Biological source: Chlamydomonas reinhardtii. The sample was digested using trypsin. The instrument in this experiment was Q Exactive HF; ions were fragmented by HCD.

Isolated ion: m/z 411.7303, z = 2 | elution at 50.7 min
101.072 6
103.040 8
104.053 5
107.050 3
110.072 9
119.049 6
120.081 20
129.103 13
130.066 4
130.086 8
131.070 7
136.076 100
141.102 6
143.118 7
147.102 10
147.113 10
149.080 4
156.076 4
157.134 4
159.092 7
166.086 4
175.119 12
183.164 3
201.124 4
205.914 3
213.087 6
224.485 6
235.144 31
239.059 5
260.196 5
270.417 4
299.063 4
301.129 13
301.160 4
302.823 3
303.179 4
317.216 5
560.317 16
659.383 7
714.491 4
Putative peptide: YVGWGIK
Confidence: secure
Also possible: none
PTMs: none; Elemental formula: C41H59N9O9; Calculated mass: 821.4436 Da; Precursor mass error: +3.0 ppm; Explained intensity: 56%; Bond coverage: 5 of 6; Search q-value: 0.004; Protein match: Flagellar radial spoke protein 6 (RSP6, Q01657); Location: 404-410; Protein's organism: Chlamydomonas reinhardtii; Observed mass: 821.446 Da; Stretches of unproven order: G3-W4
What each peak is: 129.103 (y1-H2O), 130.086 (y1-NH3), 136.076 (imm Y), 147.113 (y1), 159.092 (imm W), 235.144 (a2), 260.196 (y2), 301.129 (internal GWG), 317.216 (y3), 560.317 (y5), 659.383 (y6)